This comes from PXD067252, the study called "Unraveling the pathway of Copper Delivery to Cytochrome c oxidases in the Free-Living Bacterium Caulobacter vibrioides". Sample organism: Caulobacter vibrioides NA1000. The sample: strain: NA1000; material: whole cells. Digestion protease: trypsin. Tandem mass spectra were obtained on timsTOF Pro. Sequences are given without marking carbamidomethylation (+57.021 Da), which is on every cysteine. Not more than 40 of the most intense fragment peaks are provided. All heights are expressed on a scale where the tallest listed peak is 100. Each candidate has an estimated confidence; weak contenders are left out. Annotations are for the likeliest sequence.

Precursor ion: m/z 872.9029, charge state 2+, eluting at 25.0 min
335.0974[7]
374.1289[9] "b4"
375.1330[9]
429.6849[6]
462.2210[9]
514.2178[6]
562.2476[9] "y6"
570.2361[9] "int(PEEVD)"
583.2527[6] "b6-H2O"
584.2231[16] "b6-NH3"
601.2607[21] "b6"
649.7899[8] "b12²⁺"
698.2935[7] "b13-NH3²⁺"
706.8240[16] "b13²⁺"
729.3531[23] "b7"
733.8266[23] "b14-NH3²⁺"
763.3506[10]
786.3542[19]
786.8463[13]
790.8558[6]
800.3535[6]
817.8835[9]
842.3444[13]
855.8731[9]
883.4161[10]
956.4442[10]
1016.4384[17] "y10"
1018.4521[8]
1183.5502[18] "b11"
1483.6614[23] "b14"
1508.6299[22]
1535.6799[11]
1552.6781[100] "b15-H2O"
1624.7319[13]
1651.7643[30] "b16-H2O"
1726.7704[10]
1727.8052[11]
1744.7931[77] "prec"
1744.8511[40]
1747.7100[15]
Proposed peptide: SGNDNLKPEEVDNASVG (prob. 0.90)
Calculated mass: 1743.7911 Da | Error: +0.1 ppm | Share of listed intensity explained: 60% | Cleavages seen: 7 of 16 | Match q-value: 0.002 | From protein: TonB-dependent outer membrane receptor (CCNA_01034, A0A0H3C8G9) | Residues: 818-834 | Specificity: one end was not made by the enzyme